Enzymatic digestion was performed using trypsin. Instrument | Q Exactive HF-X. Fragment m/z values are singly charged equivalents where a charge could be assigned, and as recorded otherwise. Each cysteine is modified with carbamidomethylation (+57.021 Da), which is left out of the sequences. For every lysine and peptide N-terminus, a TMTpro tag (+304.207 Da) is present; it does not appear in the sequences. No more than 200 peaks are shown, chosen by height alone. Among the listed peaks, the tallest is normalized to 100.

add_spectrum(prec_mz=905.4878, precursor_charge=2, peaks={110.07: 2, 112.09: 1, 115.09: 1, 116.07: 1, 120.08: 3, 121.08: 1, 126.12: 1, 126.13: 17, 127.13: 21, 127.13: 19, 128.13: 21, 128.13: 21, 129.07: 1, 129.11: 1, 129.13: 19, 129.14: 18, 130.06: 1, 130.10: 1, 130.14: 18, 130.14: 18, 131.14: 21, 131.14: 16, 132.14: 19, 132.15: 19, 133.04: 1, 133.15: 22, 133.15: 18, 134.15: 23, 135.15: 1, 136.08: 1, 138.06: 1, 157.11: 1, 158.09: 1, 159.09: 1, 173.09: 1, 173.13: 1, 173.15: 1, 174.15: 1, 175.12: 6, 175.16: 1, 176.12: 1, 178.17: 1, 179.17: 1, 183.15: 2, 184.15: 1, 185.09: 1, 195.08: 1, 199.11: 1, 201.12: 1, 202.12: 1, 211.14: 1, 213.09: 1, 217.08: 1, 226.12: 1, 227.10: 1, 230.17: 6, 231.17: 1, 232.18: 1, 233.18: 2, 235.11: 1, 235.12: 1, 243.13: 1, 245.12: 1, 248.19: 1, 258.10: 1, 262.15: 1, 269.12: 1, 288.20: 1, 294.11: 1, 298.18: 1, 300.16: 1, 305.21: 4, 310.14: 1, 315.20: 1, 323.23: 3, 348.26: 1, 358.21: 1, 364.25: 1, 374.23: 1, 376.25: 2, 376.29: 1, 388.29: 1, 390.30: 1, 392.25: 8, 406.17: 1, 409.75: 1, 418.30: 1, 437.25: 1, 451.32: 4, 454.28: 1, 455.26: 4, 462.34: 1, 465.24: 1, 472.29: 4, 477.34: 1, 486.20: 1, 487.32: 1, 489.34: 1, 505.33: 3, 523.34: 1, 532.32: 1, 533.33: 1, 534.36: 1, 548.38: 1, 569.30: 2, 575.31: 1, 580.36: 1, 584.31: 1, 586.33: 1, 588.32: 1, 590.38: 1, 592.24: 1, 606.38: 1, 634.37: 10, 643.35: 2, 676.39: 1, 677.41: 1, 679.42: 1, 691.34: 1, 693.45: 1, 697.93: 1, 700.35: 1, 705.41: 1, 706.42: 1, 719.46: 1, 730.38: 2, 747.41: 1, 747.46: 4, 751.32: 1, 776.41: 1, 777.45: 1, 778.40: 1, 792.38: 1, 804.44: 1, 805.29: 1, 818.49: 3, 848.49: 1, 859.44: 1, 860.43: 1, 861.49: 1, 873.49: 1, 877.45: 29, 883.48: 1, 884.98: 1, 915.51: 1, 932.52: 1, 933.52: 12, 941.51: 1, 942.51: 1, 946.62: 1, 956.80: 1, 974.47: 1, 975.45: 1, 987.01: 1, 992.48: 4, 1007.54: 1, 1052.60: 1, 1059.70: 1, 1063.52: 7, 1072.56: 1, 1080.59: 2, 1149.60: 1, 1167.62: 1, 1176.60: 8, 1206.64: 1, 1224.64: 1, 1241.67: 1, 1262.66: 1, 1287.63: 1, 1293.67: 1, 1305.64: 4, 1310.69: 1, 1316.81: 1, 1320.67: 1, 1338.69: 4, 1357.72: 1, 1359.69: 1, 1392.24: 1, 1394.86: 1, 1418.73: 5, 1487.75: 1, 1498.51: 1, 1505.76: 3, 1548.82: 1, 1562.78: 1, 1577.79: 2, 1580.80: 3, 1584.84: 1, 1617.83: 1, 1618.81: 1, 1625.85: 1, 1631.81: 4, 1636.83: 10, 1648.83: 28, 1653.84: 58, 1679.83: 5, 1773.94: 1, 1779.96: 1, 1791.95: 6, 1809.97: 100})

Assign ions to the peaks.
1809.97 -> prec, 877.45 -> y8, 134.15 -> reporter, 133.15 -> reporter, 127.13 -> reporter, 128.13 -> reporter, 131.14 -> reporter, 128.13 -> reporter, 132.15 -> reporter, 127.13 -> reporter, 129.13 -> reporter, 132.14 -> reporter, 129.14 -> reporter, 130.14 -> reporter, 133.15 -> reporter, 130.14 -> reporter, 126.13 -> reporter, 131.14 -> reporter, 933.52 -> b6, 634.37 -> b3, 1176.60 -> y11, 392.25 -> b1, 1063.52 -> y10, 175.12 -> y1, 1418.73 -> y13, 1305.64 -> y12, 747.46 -> b4, 472.29 -> y4, 1338.69 -> b10, 992.48 -> y9, 305.21 -> tag ion, 455.26 -> y4-17, 505.33 -> b2, 818.49 -> b5, 120.08 -> imm F, 730.38 -> y7, 1080.59 -> b7, 569.30 -> y5-17, 643.35 -> y6, 1167.62 -> b8, 606.38 -> a3, 364.25 -> a1, 477.34 -> a2, 719.46 -> a4, 245.12 -> y2-17, 586.33 -> y5, 262.15 -> y2, 1224.64 -> b9, 158.09 -> y1-17, 487.32 -> b2-18, 1310.69 -> a10, 112.09 -> imm R-17, 975.45 -> y9-17, 298.18 -> internal PLS, 1287.63 -> y12-18, 859.44 -> y8-18, 269.12 -> internal GNP, 454.28 -> y4-18, 300.16 -> internal IAD, 1548.82 -> b12, 1320.67 -> b10-18, 406.17 -> internal FSGN, 157.11 -> y1-18, 1052.60 -> a7, 358.21 -> y3-17, 1206.64 -> b9-18, 1149.60 -> b8-18, 176.12 -> y1+i, 860.43 -> y8-17, 126.12 -> reporter, 129.11 -> imm R, 974.47 -> y9-18, 915.51 -> b6-18, 135.15 -> reporter, 121.08 -> imm F+i

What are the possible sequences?
  SLEIADFSGNPLSR, probability 99%

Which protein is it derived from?
Protein scribble homolog (LOC103051850, A0A9F3QUZ3), residues 25 to 38.

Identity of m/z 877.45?
Ion y8 is the peak at m/z 877.45: the last 8 residues (FSGNPLSR), charge 1+.

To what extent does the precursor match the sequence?
Expected m/z 905.4869; deviation +1.0 ppm.

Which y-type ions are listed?
y1, y2, y4, y5, y6, y7, y8, y9, y10, y11, y12 and y13.